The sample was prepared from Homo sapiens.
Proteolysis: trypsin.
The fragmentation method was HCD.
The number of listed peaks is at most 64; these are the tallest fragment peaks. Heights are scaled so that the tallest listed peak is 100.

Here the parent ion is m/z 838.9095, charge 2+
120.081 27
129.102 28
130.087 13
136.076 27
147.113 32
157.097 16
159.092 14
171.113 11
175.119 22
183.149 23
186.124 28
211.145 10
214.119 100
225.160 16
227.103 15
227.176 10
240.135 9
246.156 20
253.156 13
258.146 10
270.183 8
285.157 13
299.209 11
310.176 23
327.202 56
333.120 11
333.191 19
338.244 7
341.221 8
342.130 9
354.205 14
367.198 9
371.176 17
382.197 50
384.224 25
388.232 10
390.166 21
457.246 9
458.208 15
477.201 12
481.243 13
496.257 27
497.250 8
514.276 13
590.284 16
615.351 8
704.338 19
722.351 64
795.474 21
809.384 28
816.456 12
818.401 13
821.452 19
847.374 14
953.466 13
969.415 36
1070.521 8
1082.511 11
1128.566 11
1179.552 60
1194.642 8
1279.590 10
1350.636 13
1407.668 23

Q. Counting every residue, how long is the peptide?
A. Peptide length = 14 residues.

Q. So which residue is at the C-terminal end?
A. Lysine, written K.

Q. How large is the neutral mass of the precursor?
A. M = (m/z − 1.00728) × 2 = 1675.804 Da.

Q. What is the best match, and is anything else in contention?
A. (+43.01)-GLLGNPIC(+57.02)SPEYWK
ID confidence: 99%

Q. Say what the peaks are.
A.
129.102 y1-H2O
130.087 y1-NH3
136.076 immonium Y
147.113 y1
159.092 immonium W
171.113 internal-LG
183.149 internal-PI-CO
186.124 a2
211.145 internal-PI
214.119 b2
227.103 internal-PE
227.176 internal-LL
285.157 internal-LGN
299.209 a3
327.202 b3
333.191 y2
371.176 internal-PIC(+57.02)
384.224 b4
390.166 internal-PEY
458.208 internal-PIC(+57.02)S
477.201 internal-SPEY
481.243 b5-NH3
496.257 y3
590.284 y9^2
704.338 y5-H2O
722.351 y5
809.384 y6
969.415 y7
1179.552 y9